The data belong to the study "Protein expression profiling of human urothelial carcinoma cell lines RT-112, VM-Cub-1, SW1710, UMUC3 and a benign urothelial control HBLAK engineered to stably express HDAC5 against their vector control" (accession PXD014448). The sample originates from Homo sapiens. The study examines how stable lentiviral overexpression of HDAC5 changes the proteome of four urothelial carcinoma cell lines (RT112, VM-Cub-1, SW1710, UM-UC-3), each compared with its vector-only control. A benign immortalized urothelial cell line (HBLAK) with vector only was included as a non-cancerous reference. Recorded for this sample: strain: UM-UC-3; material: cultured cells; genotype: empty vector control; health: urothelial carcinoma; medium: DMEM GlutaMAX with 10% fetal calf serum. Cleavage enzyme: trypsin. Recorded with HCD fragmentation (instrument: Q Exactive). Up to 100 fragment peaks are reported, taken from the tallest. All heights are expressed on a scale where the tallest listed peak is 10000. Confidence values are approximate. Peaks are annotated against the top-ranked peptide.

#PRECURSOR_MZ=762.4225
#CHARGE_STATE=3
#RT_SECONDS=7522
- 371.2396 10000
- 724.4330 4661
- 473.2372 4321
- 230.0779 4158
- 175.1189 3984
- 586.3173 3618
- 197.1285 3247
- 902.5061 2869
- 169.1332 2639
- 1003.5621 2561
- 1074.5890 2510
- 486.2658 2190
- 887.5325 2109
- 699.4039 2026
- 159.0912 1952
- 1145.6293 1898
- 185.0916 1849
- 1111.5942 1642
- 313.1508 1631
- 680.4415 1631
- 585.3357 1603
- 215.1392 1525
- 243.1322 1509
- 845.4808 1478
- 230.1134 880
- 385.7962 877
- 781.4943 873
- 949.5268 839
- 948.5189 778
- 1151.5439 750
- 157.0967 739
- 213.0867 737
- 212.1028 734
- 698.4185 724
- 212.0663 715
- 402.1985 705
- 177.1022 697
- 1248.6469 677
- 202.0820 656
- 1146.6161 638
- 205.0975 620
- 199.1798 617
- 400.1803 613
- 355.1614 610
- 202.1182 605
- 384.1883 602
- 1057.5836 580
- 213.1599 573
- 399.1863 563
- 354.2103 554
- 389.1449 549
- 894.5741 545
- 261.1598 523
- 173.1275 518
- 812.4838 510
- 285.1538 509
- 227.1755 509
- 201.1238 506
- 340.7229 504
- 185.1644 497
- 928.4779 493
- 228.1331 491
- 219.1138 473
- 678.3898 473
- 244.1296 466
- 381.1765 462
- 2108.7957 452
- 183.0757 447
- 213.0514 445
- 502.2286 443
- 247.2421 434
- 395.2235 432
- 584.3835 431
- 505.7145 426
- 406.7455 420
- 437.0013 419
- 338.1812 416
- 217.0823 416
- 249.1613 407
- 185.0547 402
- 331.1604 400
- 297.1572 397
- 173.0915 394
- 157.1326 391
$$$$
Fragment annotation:
y1: 175.12
y3: 371.24
y4: 486.27
y5: 585.34
y6: 698.42
y7: 845.48
y8: 902.51
y9: 1003.56
y10: 1074.59
y11: 1145.63
b2: 230.11
b3: 331.16
b4: 402.20
b5: 473.24
b6: 586.32
b7: 699.40
b8: 812.48
y3-NH3: 354.21
b2-H2O: 212.10
b3-H2O: 313.15
b4-H2O: 384.19
a2: 202.12
int. PV-CO: 169.13
int. TA: 173.09
int. GF-CO: 177.10
int. DP-CO: 185.09
int. LV-CO: 185.16
int. PV: 197.13
int. LL-CO: 199.18
int. GF: 205.10
int. DP: 213.09
int. LV: 213.16
int. LE-CO: 215.14
int. LL: 227.18
int. LE: 243.13
int. TAA: 244.13
int. FL: 261.16
int. EAQA: 400.18
Interpretation: (+57.02)-ATTAALLLEAQAATGFLVDPVR
Probability correct: 75%
Also possible: other (25%)